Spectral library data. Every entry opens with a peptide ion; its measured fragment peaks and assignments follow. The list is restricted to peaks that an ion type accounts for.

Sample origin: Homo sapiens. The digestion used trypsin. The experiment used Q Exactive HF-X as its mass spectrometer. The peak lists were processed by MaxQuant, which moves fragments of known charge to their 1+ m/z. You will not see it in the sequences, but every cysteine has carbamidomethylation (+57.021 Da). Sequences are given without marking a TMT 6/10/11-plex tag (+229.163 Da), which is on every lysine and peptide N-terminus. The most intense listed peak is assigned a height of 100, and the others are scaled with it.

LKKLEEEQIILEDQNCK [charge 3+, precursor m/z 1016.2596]
230.17[65%] intact tag
315.26[3%] a1
343.25[4%] b1
376.28[33%] y1
536.31[11%] y2
633.32[2%] y3-17
650.35[13%] y3
700.51[2%] b2
761.38[7%] y4-17
778.41[27%] y4
893.44[19%] y5
1005.46[2%] y6-17
1022.48[20%] y6
1057.77[7%] b3
1118.54[2%] y7-17
1135.56[27%] y7
1170.86[4%] b4
1248.65[17%] y8
1256.23[2%] b15(2+)
1271.90[4%] a5
1299.90[18%] b5
1361.73[7%] y9
1400.95[8%] a6
1428.94[19%] b6
1529.99[6%] a7
1557.98[40%] b7
1658.05[29%] a8
1686.04[100%] b8
1771.13[18%] a9
1799.13[70%] b9
1876.93[9%] y13
1884.21[4%] a10
1912.21[42%] b10
2025.29[14%] b11
2154.34[8%] b12
2269.36[22%] b13
2397.42[4%] b14
3046.77[85%] precursor
Reliability: 99%

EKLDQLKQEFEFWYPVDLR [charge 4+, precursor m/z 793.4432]
120.08[56%] immonium F
136.08[65%] immonium Y
158.09[5%] y1-17
159.09[29%] immonium W
175.12[24%] y1
230.17[27%] intact tag
271.18[5%] y2-17
288.20[100%] y2
312.16[14%] int. PVD
403.23[3%] y3
475.22[3%] int. YPVD
599.35[29%] y5
762.41[13%] y6
944.58[37%] b4
948.49[7%] y7
1072.64[6%] b5
1095.56[5%] y8
1542.98[7%] b7
1643.04[3%] a8
1671.04[7%] b8
1772.09[7%] a9
1800.08[29%] b9
1919.15[5%] a10
1947.15[16%] b10
2048.20[13%] a11
2076.20[69%] b11
2195.27[14%] a12
2223.27[47%] b12
2381.34[5%] a13
2382.35[8%] a13 iso1
2409.34[4%] b13
Reliability: 99%

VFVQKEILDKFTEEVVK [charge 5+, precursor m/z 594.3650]
101.07[5%] immonium Q
102.05[17%] immonium E
120.08[45%] immonium F
230.17[58%] intact tag
231.10[5%] int. TE
238.18[5%] y2(2+)
259.09[4%] int. EE
301.24[4%] a1
329.24[12%] b1
376.28[100%] y1
473.29[5%] int. DK
475.34[85%] y2
476.31[20%] b2
487.31[5%] int. KE
518.31[5%] y9(3+)
574.41[18%] y3
575.38[14%] b3
586.38[6%] int. LDK
703.43[4%] b4
703.45[9%] y4
1060.69[36%] b5
1161.74[9%] a6
1189.74[75%] b6
1274.82[5%] a7
1302.82[29%] b7
1415.90[3%] b8
1437.87[6%] y8
1530.93[22%] b9
1552.90[6%] y9
1665.99[11%] y10
1860.20[3%] a10
1888.19[46%] b10
2007.26[14%] a11
2035.26[26%] b11
2118.29[18%] b12-18
2136.30[16%] b12
2237.35[23%] a13
2247.34[8%] b13-18
2265.35[56%] b13
2366.40[36%] a14
2394.39[85%] b14
2465.47[5%] a15
2493.46[9%] b15
Reliability: 99%